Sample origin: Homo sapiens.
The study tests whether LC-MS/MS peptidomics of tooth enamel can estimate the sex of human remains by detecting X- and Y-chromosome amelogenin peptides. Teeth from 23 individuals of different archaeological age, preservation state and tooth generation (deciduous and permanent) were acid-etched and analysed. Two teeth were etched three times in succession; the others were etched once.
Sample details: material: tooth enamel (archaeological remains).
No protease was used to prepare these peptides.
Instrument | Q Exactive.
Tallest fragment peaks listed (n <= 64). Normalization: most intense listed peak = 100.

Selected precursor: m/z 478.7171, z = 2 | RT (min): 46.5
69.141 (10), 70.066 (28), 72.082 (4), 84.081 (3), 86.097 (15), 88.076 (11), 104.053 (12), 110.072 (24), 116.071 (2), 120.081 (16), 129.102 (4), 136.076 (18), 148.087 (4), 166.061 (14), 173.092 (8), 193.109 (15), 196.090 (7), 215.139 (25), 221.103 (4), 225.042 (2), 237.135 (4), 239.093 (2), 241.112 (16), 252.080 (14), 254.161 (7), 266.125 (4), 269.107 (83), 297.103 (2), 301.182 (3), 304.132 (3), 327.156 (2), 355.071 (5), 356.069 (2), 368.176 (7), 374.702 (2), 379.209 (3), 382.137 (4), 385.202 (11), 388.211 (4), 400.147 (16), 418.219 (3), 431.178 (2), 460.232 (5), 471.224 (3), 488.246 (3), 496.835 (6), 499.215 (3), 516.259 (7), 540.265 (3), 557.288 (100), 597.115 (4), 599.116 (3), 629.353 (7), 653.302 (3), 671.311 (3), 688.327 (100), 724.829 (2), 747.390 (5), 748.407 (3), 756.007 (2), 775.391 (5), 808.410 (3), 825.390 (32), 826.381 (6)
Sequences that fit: {"MHMPRMPG": 0.99}
Monoisotopic mass: 955.4190 Da
Precursor mass error: +0.6 ppm
Bond coverage: 6 of 7
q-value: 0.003
Source protein: Enamelin (ENAM, Q9NRM1)
Taxon: Homo sapiens
Residues whose order the peaks leave open: P7-G8
Ion assignments: 70.066: P immonium, 104.053: M immonium, 110.072: H immonium, 173.092: y2+, 241.112: a2+, 254.161: int PR, 269.107: b2+, 304.132: y3+, 327.156: b5++, 382.137: b3-H2O+, 385.202: int MPR, 400.147: b3+, 460.232: y4+, 540.265: y5-NH3+, 557.288: y5+, 653.302: b5+, 688.327: y6+, 825.390: y7+